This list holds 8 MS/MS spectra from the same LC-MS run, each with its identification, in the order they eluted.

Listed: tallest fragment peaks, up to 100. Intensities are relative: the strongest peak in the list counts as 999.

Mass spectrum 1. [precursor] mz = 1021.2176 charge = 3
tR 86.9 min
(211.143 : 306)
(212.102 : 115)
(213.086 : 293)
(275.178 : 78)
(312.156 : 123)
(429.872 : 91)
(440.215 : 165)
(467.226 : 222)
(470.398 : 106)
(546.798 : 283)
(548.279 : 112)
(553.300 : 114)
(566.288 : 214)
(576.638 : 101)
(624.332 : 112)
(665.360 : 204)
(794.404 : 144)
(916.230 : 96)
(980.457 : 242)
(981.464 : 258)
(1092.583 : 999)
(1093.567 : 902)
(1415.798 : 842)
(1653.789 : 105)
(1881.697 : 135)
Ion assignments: y11 (1092.58), y11(2+) (546.80), y14 +PLI (1415.80), b4 (467.23), b5 +V (566.29), b6 +V (665.36), b7 +E (794.40), b9 +GE (980.46), b10 +L (1093.57), b3-H2O (312.16), b5-H2O (548.28), LP internal (211.14), PD internal (213.09), PDVQ internal (440.22), PDVQL internal (553.30), b9+i (981.46)
Best match: TDLHVVEGELPDVQLPLIPGHQAVGTVAR via the M+1 peak (highly likely)
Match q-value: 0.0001

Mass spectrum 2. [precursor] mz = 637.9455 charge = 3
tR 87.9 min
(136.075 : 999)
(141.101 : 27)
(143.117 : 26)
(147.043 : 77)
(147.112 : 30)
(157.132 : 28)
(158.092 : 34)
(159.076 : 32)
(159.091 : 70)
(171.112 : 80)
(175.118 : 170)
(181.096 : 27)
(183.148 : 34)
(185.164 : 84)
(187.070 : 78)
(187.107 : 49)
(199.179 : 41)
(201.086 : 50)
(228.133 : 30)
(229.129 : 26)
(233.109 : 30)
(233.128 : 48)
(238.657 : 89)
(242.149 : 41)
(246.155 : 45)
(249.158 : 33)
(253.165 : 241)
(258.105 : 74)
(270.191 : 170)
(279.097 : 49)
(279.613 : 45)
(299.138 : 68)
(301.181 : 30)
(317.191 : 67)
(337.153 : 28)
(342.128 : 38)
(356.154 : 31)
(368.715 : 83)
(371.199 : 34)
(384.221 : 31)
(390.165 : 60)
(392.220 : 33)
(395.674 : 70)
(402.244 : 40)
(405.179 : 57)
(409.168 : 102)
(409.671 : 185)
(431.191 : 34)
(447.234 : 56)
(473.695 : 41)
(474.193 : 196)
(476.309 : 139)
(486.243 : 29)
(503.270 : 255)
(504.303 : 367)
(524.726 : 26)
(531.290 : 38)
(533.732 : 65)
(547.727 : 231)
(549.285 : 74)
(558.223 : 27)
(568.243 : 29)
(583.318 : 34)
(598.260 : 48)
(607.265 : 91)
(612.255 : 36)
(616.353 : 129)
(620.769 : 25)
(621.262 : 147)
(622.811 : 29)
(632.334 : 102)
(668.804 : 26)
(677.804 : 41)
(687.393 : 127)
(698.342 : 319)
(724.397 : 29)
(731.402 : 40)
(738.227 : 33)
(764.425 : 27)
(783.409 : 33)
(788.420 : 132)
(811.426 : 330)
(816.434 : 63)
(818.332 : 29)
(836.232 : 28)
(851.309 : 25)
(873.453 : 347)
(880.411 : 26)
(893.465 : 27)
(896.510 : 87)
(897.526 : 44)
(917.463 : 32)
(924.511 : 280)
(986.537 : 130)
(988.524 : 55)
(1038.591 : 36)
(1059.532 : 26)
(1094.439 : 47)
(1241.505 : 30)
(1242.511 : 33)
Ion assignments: y2 +DV (233.11), b2 +LR (270.19), b4 +PH (504.30), b5(2+) +P (301.18), b6 +Y (764.43), b7(2+) +E(+52.91) (473.70), b9(2+) +FF (620.77), b2-NH3 (253.17), b3-H2O(2+) (175.12), b9-NH3(2+) (612.26), a4 (476.31), imm. Y (136.08)
Best match: LRPHPYEFFLYYDV with an iron(III) ion in place of three protons (+52.911 Da) (unlocalised) (highly likely)

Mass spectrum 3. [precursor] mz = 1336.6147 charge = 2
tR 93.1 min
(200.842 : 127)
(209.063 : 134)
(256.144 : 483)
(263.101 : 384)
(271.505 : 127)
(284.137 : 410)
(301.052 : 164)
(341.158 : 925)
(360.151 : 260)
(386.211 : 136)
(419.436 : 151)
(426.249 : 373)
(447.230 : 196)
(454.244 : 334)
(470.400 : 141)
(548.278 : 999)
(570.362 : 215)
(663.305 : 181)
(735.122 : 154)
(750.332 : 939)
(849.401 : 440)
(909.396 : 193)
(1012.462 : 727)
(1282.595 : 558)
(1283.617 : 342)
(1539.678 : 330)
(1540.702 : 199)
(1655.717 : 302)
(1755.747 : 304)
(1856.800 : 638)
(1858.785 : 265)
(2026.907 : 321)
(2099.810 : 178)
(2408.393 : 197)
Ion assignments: y4 (447.23), y5 +T (548.28), y6 +D (663.31), y7 +S (750.33), y8 +V (849.40), y9 +Y (1012.46), y12 +GNV (1282.60), y14 +QE (1539.68), y16 +TD (1755.75), y17 +T (1856.80), y19 +GI (2026.91), b2 +FD (263.10), PW-CO internal (256.14), PW internal (284.14), PWG internal (341.16), PWGI internal (454.24)
Best match: FDVPWGITTDQEGNVYVSDTSNAR via the M+1 peak (almost certain)
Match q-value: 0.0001

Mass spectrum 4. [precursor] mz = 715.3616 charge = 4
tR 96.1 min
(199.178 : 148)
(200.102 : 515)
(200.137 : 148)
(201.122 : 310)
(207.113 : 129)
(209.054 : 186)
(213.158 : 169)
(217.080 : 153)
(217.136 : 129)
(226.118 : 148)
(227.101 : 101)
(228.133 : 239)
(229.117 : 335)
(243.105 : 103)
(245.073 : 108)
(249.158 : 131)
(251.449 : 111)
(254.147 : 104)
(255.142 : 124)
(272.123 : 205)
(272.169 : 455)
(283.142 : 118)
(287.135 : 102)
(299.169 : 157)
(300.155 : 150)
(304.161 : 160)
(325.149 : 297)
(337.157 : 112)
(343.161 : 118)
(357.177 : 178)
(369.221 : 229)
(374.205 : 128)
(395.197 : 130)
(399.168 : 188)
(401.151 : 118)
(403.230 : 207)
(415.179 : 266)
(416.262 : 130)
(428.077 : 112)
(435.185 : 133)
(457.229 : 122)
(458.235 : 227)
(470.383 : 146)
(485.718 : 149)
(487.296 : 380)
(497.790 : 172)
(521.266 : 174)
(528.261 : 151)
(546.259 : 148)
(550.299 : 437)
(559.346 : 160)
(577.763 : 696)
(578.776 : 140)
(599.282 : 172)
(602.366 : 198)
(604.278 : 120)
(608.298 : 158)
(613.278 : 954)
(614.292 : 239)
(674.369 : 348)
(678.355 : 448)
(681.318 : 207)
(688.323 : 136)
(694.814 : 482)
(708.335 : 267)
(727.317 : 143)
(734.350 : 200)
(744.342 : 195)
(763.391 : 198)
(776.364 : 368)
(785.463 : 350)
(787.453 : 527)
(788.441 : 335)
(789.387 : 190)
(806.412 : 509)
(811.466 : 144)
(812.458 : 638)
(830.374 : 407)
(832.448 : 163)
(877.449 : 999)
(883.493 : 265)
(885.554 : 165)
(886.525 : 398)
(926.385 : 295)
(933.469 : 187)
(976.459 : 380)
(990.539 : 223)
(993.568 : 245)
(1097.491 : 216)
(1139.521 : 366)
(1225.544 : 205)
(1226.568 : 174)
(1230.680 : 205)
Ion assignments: y5 (559.35), y6 +D (674.37), y7 +I (787.45), y8 +V (886.53), b10 (1097.49), b11(2+) +G (577.76), b12 +A (1225.54), b12(2+) (613.28), b13(2+) +Y (694.81), b14(2+) +V (744.34), b16(2+) +GD (830.37), b3-H2O (272.12), b6-H2O(2+) (283.14), b12-H2O(2+) (604.28), VGA internal (228.13), AQV internal (299.17), DLA internal (300.16), GDLA internal (357.18), DLDA internal (415.18), DYVG internal (435.19), IDLD internal (457.23)
Best match: TSTVHGHDYVGAYVGDLAQVIDLDAIK via the M+1 peak (highly likely)
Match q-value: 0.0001

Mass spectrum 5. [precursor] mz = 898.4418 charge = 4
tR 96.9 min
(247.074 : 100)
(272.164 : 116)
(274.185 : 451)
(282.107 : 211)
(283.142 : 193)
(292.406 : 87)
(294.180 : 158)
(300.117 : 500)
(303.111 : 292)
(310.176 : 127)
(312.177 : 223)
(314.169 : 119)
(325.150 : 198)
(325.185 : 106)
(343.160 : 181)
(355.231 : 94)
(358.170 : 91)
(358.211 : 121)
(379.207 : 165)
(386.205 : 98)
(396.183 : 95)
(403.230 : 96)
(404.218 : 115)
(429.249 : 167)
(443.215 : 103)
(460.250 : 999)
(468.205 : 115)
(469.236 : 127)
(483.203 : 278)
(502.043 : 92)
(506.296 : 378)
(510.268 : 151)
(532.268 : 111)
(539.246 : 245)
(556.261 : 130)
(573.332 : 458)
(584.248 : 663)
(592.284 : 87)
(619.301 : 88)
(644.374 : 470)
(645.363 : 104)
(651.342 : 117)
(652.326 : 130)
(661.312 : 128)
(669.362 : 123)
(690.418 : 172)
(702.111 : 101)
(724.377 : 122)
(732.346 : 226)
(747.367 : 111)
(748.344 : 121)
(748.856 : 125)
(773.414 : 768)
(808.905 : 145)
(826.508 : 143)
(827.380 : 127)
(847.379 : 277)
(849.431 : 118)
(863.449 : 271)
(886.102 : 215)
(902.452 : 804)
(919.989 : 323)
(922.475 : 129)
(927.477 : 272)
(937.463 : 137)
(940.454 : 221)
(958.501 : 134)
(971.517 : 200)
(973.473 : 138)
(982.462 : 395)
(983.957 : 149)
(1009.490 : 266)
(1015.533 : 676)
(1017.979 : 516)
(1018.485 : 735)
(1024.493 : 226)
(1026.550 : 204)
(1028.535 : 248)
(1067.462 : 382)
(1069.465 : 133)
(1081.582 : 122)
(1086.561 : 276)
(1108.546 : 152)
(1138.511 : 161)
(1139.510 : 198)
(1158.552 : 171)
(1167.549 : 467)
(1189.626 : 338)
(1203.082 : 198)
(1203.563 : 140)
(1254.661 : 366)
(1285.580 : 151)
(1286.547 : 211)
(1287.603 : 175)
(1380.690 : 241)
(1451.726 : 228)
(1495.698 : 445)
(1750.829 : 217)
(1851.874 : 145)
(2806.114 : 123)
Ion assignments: y2 +VR (274.19), y3 +E (403.23), y4 +G (460.25), y5 +L (573.33), y6 +A (644.37), y7 +E (773.41), y8 +E (902.45), y9 +L (1015.53), y10 +A (1086.56), y12 +PA (1254.66), b2 +DM (247.07), b4 +VH (483.20), b5 +T (584.25), b18(2+) (982.46), b19(2+) +A (1017.98), b22(2+) +PSD (1167.55), y3-NH3 (386.21), y8-NH3(2+) (443.22), y18-NH3 (1851.87), b18-H2O(2+) (973.47), b19-NH3(2+) (1009.49), b22-H2O(2+) (1158.55), PSD-H2O internal (282.11), PSD internal (300.12), ALE internal (314.17), PSDPA internal (468.21), PSDPAA internal (539.25), b19(2+)+i (1018.49)
Best match: DMVHTPLTAGGRPLC(+57.02)LEDAPSDPAALEEALGEVR via the M+3 peak (highly likely)
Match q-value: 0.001

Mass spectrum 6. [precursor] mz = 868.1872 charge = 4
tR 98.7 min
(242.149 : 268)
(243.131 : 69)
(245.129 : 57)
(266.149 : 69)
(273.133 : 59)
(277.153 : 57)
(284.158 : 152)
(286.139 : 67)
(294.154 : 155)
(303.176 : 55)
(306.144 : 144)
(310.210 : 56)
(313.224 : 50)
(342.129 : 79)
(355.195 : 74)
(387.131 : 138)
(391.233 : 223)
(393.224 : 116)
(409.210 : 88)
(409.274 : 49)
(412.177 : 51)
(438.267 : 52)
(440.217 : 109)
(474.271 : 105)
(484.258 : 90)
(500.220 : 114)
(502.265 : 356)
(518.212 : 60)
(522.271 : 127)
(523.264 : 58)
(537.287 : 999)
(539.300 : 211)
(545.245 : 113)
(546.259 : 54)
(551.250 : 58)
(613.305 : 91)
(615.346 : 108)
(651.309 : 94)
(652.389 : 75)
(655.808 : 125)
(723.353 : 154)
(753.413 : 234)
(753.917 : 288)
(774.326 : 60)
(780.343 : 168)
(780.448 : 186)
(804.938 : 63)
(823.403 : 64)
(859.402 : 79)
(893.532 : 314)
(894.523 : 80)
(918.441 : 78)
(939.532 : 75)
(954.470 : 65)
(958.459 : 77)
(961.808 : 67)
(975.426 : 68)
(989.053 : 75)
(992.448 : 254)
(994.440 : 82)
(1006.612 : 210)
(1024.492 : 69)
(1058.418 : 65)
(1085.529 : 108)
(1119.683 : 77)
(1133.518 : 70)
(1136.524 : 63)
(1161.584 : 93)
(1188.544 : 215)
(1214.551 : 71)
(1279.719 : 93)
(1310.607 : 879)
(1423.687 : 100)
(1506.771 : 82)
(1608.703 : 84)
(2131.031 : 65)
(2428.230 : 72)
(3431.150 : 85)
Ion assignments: y2 +QR (303.18), y4 +PH (537.29), y6 +AD (723.35), y11 (1310.61), y11(2+) (655.81), y12 +I (1423.69), b3 +GHV (294.15), b4 +V (393.22), b5 +E (522.27), b6 +E (651.31), b7 +E (780.34), b10(2+) +PDP (545.25), b11 +V (1188.54), y17-NH3(2+) (954.47), b8-H2O (859.40), PVS-H2O internal (266.15), PVS internal (284.16), VAD internal (286.14), SAF internal (306.14), PVL internal (310.21), EPD internal (342.13), PVSA internal (355.20), PDPV internal (409.21), PVLQ internal (438.27), PVSAF internal (502.27), PVSAFI internal (615.35)
Best match: GHVVEEEPDPVLQLPVSAFIPEDFVADPHQR via the M+3 peak (highly likely)
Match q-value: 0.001

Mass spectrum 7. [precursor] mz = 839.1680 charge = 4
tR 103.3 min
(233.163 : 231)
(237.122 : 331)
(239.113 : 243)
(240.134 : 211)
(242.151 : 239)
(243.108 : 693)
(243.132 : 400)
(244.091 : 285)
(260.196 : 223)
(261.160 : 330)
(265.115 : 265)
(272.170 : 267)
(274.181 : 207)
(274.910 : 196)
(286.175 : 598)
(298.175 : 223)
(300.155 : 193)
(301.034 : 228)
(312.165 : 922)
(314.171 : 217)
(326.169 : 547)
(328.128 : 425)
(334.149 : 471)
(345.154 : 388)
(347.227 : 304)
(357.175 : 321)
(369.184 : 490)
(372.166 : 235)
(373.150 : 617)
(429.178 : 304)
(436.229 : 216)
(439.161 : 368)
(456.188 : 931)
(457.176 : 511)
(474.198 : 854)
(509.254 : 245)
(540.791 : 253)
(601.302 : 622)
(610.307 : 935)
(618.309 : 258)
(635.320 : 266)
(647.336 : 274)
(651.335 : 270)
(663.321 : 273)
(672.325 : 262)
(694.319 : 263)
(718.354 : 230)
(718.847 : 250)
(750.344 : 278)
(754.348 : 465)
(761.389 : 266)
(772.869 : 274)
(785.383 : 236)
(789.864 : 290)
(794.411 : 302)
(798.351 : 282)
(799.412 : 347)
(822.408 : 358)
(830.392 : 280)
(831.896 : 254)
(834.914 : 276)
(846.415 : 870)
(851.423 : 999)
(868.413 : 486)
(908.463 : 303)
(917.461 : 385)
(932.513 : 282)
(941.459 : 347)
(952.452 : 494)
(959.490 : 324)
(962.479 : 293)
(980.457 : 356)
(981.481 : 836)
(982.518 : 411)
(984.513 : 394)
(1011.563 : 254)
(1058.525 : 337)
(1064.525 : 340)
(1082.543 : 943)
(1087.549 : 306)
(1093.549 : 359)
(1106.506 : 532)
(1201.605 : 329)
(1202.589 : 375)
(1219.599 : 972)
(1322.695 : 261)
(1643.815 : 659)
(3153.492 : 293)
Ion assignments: y3 +HGV (312.17), y4 +G (369.18), y8 (868.41), y9 +L (981.48), y10 +T (1082.54), y11 +H (1219.60), y11(2+) (610.31), y15 (1643.82), y15(2+) (822.41), b2 +QN (243.11), y10-H2O (1064.53), y11-H2O (1201.61), y11-NH3 (1202.59), y11-H2O(2+) (601.30), y12-NH3(2+) (651.34), y18-H2O(2+) (962.48), b3-H2O (372.17), b3-NH3 (373.15), b4-NH3 (474.20), b13-H2O(2+) (754.35), b14-H2O(2+) (789.86), b15-H2O(2+) (846.42), b17-H2O(2+) (952.45), b19-H2O(2+) (1058.53), LPD internal (326.17), LDQ internal (357.18), HNAL internal (436.23)
Best match: QNFTLDQLDQAHNALPDIVHTLEEQLGHGV via the M+1 peak (highly likely)
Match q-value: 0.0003

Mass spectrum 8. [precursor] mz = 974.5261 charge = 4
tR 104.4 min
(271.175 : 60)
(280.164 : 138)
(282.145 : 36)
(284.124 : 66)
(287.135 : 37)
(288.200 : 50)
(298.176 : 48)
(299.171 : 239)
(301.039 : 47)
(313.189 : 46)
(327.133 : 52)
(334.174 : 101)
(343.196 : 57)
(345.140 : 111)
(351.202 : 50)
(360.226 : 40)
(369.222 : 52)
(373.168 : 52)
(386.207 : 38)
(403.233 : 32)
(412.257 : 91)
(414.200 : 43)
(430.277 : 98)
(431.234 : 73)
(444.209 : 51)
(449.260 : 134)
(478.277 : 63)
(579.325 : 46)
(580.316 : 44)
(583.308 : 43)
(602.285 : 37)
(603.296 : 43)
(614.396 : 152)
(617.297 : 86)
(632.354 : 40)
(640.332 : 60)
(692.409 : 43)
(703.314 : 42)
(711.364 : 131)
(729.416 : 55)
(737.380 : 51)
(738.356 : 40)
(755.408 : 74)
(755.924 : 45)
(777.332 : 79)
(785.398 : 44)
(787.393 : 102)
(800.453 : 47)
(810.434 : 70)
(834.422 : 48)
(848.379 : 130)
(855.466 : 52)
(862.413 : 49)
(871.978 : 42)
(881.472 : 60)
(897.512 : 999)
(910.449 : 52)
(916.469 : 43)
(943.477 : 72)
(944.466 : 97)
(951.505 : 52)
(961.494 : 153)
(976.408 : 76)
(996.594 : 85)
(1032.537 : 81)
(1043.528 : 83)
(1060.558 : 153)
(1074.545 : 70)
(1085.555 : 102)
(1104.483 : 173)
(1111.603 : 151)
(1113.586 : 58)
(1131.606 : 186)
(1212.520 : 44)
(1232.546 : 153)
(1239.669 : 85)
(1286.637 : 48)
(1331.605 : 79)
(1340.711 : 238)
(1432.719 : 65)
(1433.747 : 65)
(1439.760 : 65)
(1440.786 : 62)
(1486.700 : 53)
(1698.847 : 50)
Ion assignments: y4 (430.28), y6 +AL (614.40), y7 +D (729.42), y8 +A (800.45), y9 +P (897.51), y9(2+) (449.26), y10 +V (996.59), y11 +D (1111.60), y12 +Q (1239.67), y13 +T (1340.71), y14 +V (1439.76), b3 +VFL (360.23), b9 (961.49), b10 +V (1060.56), b11 +A (1131.61), b9-H2O (943.48), b9-NH3 (944.47), b10-NH3 (1043.53), b11-H2O (1113.59), PVT-H2O internal (280.16), PAD internal (284.12), PVT internal (298.18), IAAG internal (313.19), TQL internal (343.20), DTQ internal (345.14), LGSD internal (373.17), VTQD internal (444.21), PVTVGE internal (583.31)
Best match: VFLGSDTQLVAPVTVGEGAVIAAGTTVTQDVPADALAIAR via the M+1 peak (highly likely)
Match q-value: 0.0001

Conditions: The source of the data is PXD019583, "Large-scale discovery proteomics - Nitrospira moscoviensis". Material from Nitrospira moscoviensis was analysed. Recorded for this sample: run type: fraction series; strain: M-1; genome: NZ_CP011801.1; material: cells; medium: NOB mineral salts medium with nitrite; setting: membrane bioreactor, steady state; extract: soluble protein fraction, high pH reversed-phase fractionated; fraction: high pH fraction 6. The peptides come from proteins digested with trypsin. Mass spectrometer: Q Exactive.